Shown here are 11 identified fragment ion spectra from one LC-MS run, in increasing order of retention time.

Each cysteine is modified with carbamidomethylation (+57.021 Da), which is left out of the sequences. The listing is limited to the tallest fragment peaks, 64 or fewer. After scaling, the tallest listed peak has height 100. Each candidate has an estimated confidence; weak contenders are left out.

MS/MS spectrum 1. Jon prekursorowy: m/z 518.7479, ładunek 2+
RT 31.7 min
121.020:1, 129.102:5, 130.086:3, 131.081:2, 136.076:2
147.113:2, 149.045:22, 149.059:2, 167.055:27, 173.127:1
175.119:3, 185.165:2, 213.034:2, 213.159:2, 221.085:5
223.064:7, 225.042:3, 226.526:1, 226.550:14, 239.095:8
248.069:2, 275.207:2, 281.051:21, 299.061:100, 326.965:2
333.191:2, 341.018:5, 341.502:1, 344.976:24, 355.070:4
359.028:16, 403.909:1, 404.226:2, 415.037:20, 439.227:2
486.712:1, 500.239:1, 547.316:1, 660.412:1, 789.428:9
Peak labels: y1 +K = 147.11 | y2 +W = 333.19 | y3 +A = 404.23 | y8 = 789.43 | b2 +SC = 248.07 | y1-H2O = 129.10 | y1-NH3 = 130.09
Interpretation: SCGGGITAWK 0.90
Protein match: pectinesterase (FOMPIDRAFT_55277, S8DZD1); Residues: 226-235

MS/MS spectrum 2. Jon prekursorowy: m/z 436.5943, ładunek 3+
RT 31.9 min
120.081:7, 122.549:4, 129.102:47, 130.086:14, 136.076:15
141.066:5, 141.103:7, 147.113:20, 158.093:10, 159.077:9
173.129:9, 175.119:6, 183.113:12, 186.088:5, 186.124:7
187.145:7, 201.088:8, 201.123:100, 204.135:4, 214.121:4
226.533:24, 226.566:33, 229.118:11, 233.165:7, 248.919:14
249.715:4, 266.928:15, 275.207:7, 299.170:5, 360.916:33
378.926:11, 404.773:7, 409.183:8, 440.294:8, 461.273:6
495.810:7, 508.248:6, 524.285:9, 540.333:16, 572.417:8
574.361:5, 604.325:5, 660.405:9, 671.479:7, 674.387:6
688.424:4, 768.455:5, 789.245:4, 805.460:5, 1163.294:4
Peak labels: y1 +K = 147.11 | y2 +K = 275.21 | y5 +LAI = 572.42 | y6 +V = 671.48 | y7^2 +H = 404.77 | y8^2 +A = 440.29 | y10^2 +AE = 540.33 | b2 +DL = 229.12 | y1-H2O = 129.10 | y1-NH3 = 130.09 | y9-H2O^2 = 495.81 | a2 = 201.12 | AEAH internal = 409.18
Interpretation: DLAEAHVLAIKK 0.99

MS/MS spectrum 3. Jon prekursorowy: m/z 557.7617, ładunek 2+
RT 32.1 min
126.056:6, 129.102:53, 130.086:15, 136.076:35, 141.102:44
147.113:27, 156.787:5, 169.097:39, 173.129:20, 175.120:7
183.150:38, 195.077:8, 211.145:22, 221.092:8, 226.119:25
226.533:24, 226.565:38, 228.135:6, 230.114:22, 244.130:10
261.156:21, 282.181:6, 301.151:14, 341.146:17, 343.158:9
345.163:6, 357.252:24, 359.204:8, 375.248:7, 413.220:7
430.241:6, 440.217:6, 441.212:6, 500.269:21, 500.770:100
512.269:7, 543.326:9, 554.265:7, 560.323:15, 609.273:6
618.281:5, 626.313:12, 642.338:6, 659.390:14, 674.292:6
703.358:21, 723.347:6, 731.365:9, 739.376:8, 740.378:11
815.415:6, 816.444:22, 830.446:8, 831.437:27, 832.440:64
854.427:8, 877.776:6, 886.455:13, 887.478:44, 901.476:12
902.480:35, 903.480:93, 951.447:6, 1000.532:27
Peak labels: y1 +R = 175.12 | y5 = 618.28 | y6 +L = 731.37 | y8 +GY = 951.45 | b2 +YG = 221.09 | immonium Y = 136.08
Interpretation: YGYLEDAQR 0.90

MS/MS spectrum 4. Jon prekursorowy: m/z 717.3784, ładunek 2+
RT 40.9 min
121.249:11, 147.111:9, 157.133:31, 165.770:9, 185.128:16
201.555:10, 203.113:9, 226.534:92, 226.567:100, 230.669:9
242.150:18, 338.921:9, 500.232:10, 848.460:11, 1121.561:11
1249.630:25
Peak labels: y1 +K = 147.11 | y8 = 848.46 | y11 +SDA = 1121.56 | y13 +GA = 1249.63 | b2 +AI = 185.13 | b3 +G = 242.15 | a2 = 157.13
Interpretation: AIGASDASESTLIAK 0.90

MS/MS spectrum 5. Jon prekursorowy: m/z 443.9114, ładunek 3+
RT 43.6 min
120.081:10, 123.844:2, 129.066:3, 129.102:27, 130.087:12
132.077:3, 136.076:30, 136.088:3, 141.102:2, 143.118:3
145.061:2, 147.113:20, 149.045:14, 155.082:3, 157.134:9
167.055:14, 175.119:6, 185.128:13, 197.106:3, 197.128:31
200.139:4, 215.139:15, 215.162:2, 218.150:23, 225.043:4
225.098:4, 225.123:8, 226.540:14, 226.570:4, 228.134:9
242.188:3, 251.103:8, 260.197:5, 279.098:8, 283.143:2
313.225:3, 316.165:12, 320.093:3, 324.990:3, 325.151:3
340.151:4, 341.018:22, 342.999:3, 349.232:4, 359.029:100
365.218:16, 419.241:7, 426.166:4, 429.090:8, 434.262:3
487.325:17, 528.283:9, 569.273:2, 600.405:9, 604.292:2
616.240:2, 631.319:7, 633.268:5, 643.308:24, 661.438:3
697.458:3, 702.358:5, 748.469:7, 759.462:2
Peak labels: y1 +K = 147.11 | y2 +L = 260.20 | y5 +GGI = 487.33 | y6 +L = 600.41 | y7 +P = 697.46 | y7^2 = 349.23 | b3 +DGM[Oxidation] = 320.09 | b6 +KQG = 633.27 | y1-H2O = 129.10 | y1-NH3 = 130.09 | y2-H2O = 242.19 | b6-CH4SO = 569.27 | b6-NH3 = 616.24 | a2 = 145.06
Interpretation: DGM[Oxidation]KQGPLGGILK 0.90
Protein match: cytochrome-b5 reductase (FOMPIDRAFT_161535, S8E7L5); Residues: 321-333

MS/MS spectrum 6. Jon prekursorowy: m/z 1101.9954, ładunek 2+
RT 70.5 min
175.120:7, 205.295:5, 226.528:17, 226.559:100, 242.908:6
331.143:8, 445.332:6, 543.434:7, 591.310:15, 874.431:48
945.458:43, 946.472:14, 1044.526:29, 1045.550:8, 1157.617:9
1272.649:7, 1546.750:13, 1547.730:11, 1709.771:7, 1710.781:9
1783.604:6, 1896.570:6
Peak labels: y1 +R = 175.12 | y5 = 591.31 | y8 +PAD = 874.43 | y9 +A = 945.46 | y10 +V = 1044.53 | y11 +I = 1157.62 | y12 +D = 1272.65 | y15 +YCN = 1709.77 | b3 +LGC = 331.14 | y15 iso1 = 1710.78
Interpretation: LGCYYCNDIVAPADSLTDR 0.99

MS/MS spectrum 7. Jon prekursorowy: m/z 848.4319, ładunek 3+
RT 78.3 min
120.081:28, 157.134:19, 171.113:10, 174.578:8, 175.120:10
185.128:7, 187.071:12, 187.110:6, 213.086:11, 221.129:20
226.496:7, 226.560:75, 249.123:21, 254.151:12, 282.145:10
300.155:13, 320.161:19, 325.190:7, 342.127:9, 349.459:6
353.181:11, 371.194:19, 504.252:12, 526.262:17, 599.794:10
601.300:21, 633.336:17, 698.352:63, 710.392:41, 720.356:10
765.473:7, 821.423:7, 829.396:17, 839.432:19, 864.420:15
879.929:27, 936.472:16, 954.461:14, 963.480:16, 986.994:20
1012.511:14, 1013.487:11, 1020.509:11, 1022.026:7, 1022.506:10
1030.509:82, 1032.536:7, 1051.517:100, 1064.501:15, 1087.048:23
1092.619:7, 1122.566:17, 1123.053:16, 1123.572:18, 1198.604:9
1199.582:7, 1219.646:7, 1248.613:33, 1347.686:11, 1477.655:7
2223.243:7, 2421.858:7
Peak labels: y1 +R = 175.12 | y10^2 = 633.34 | y13^2 +YND = 829.40 | y14^2 +T = 879.93 | y15^2 +I = 936.47 | y16^2 +T = 986.99 | y17^2 +S = 1030.51 | y18^2 +I = 1087.05 | y19^2 +A = 1122.57 | b2 +EG = 187.07 | b3 +I = 300.16 | b4 +A = 371.19 | y21-H2O^2 = 1198.60 | b3-H2O = 282.15 | b4-H2O = 353.18 | immonium F = 120.08
Interpretation: EGIAISTITYNDEGEVRPIFYR 0.90
Protein match: Amine oxidase (FOMPIDRAFT_102040, S8EXF9); Residues: 337-358
Probably mixed in: ALEDGHLGAVGLDVFPDEPQVNPR [z=3] - b2 = 185.13 | y6 = 710.39 | y7 = 839.43 | b9 = 864.42 | y8 = 954.46 | b11 = 1020.51 | y9 = 1051.52 | b14 = 1347.69

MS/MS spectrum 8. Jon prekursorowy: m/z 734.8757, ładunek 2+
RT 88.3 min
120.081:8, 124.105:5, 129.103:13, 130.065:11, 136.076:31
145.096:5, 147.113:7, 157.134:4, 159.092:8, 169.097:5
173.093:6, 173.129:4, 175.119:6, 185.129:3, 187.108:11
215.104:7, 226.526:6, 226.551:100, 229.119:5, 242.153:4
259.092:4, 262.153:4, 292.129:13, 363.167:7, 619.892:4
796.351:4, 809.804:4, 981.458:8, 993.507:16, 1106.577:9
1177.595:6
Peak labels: y1 +R = 175.12 | y2 +S = 262.15 | y8 = 993.51 | y9 +I = 1106.58 | b3 +AGY = 292.13 | b4 +A = 363.17 | immonium F = 120.08 | immonium Y = 136.08
Interpretation: AGYAIDFQDLISR 0.90
Protein match: Cytochrome P450 (FOMPIDRAFT_1022169, S8G193); Residues: 214-226

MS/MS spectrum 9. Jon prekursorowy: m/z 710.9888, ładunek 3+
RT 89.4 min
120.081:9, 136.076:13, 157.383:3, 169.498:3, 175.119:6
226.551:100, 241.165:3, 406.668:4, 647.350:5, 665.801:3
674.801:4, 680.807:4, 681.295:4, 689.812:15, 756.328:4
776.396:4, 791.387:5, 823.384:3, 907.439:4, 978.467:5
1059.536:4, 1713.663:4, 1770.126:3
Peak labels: y1 +R = 175.12 | y5 = 647.35 | y6 +E = 776.40 | y7 +M = 907.44 | y8 +A = 978.47 | immonium Y = 136.08
Interpretation: QNLEETGMSYAMEVEMIR 0.90

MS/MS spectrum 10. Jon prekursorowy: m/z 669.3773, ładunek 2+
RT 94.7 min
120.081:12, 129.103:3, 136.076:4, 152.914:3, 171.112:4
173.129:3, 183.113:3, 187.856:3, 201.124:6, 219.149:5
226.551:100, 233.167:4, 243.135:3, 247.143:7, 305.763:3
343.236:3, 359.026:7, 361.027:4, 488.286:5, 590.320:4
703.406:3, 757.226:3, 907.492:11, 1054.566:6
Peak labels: y6 = 590.32 | y7 +L = 703.41 | y9 +GF = 907.49 | y10 +F = 1054.57 | b2 +LG = 171.11 | b5 +LFG = 488.29 | y1-H2O = 129.10 | immonium F = 120.08
Interpretation: LGLFGFLAGSEVK 0.99
Protein match: Carboxylic ester hydrolase (FOMPIDRAFT_1032719, S8FB37); Residues: 182-194

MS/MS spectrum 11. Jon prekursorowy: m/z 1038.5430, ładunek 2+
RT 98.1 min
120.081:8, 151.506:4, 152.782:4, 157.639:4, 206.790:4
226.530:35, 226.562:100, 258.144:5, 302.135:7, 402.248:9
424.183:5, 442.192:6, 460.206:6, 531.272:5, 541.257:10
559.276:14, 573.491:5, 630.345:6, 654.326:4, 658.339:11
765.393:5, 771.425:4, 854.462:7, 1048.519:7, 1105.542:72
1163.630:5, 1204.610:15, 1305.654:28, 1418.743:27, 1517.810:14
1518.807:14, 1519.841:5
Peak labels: y3 +VQR = 402.25 | y6 +FTD = 765.39 | y9 +PGW = 1105.54 | y10 +V = 1204.61 | y11 +T = 1305.65 | y12 +I = 1418.74 | y13 +V = 1517.81 | b3 +TGV = 258.14 | b5 +SD = 460.21 | b6 +V = 559.28 | b7 +V = 658.34 | b8 +I = 771.43 | b5-H2O = 442.19 | b6-H2O = 541.26 | b9-H2O = 854.46 | a7 = 630.35 | VSD internal = 302.14 | immonium F = 120.08 | y13 iso1 = 1518.81
Interpretation: TGVSDVVITVPGWFTDVQR 0.99
Protein match: Heat shock protein 70 (FOMPIDRAFT_1025113, S8DVH0); Residues: 135-153

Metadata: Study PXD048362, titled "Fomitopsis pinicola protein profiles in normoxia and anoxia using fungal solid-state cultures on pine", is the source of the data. The sample material stems from Fomitopsis pinicola. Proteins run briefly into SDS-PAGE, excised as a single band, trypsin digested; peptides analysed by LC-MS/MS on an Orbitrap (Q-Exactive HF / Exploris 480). The digesting enzyme was trypsin. Spectra were acquired on Orbitrap Exploris 480.